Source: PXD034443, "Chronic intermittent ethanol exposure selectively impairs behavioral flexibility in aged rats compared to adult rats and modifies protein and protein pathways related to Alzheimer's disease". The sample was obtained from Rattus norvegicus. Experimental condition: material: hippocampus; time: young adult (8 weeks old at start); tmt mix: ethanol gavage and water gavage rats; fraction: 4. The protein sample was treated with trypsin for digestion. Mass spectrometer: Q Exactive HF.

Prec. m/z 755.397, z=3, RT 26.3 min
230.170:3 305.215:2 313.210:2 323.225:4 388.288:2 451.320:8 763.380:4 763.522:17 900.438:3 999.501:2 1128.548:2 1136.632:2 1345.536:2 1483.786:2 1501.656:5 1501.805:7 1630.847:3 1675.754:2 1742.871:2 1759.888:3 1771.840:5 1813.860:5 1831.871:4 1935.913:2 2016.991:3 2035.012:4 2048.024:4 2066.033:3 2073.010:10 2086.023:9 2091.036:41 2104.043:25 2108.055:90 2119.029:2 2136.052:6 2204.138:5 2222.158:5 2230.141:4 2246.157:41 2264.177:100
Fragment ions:
| m/z | ion |
|---|---|
| 451.320 | y1 |
| 763.522 | y3 |
| 1136.632 | y6 |
| 1501.805 | y9 |
| 1630.847 | y10 |
| 1759.888 | y11 |
| 763.380 | b4 |
| 900.438 | b5 |
| 999.501 | b6 |
| 1128.548 | b7 |
| 1501.656 | b10 |
| 1813.860 | b12 |
| 1483.786 | y9-H2O |
| 1742.871 | y11-NH3 |
| 2264.177 | precursor |
| 305.215 | tag ion |
Best match: [+304.2071]-AEEEHVEEEDRRK[+304.2071] [0.90]
Formula: C82[13C]14H156N24[15N]4O34
Backbone bonds with an ion: 8 of 12
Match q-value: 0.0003
Neutral mass: 2263.169 Da